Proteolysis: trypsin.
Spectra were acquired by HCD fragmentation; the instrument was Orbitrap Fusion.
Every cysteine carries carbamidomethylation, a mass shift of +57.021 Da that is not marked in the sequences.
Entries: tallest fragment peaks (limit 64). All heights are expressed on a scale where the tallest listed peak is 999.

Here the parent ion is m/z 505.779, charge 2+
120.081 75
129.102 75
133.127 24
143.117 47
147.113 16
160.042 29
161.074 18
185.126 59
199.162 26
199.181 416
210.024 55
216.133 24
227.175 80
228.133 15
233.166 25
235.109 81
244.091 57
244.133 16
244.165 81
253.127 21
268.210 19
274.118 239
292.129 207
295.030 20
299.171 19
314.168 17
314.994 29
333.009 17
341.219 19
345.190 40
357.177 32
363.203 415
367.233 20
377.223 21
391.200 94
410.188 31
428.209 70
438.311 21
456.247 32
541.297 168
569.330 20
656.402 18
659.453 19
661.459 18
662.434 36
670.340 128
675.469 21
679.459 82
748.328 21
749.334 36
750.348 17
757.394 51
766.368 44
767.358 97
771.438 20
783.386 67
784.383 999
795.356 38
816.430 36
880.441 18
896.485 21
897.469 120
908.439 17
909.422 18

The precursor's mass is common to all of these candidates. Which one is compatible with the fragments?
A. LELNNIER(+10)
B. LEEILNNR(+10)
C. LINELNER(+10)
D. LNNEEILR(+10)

Candidate C, LINELNER(+10). Compare the matched b and y ions: 4 for A, 3 for B, 9 for C and 3 for D.

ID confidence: very high
Fragment ions:
* 185.126 = y1
* 199.181 = a2
* 227.175 = b2
* 228.133 = int. IN
* 244.091 = int. NE
* 314.168 = y2
* 341.219 = b3
* 357.177 = int. INE
* 428.209 = y3
* 541.297 = y4
* 670.340 = y5
* 766.368 = y6-H2O
* 767.358 = y6-NH3
* 784.383 = y6
* 880.441 = y7-NH3
* 897.469 = y7